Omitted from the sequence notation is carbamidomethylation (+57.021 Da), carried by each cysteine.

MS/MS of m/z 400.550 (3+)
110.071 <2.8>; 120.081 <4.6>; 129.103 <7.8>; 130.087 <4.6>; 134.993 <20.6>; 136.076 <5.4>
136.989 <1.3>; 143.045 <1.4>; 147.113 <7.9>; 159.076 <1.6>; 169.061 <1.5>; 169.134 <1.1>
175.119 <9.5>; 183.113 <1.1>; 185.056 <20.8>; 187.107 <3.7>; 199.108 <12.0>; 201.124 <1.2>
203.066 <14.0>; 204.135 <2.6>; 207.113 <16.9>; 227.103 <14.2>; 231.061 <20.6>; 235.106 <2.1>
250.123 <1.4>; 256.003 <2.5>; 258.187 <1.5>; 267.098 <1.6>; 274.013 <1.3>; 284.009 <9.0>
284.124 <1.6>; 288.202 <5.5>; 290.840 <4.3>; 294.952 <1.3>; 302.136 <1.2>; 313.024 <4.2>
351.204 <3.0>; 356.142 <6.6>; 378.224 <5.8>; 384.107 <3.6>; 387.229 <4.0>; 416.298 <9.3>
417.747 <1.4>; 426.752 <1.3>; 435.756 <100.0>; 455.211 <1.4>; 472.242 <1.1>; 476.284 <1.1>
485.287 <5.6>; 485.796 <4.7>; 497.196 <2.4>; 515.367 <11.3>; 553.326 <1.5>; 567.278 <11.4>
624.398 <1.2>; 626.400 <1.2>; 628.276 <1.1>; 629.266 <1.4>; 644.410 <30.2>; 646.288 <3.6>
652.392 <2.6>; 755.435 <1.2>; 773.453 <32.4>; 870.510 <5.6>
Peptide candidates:
- DDVPEEVKLR - 90%
PTMs: none
Protein match: Mitochondrial tRNA methylthiotransferase CDK5RAP1 (CDK5RAP1, Q96SZ6)
Protein positions: 488-497
Fragment matches:
ion	m/z
y1	175.119
int. PE-CO	199.108
a2	203.066
int. PE	227.103
b2	231.061
y4 2+	258.187
y2	288.202
y7 3+	290.840
a3	302.136
y6-H2O 2+	378.224
y6 2+	387.229
y3	416.298
y7-H2O 2+	426.752
y7 2+	435.756
int. VPEE	455.211
y8-H2O 2+	476.284
y8 2+	485.287
y4	515.367
y5-H2O	626.400
y5	644.410
y6-H2O	755.435
y6	773.453
y7	870.510

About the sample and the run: Derived from Homo sapiens. Proteolysis was carried out with trypsin. Ions fragmented via HCD.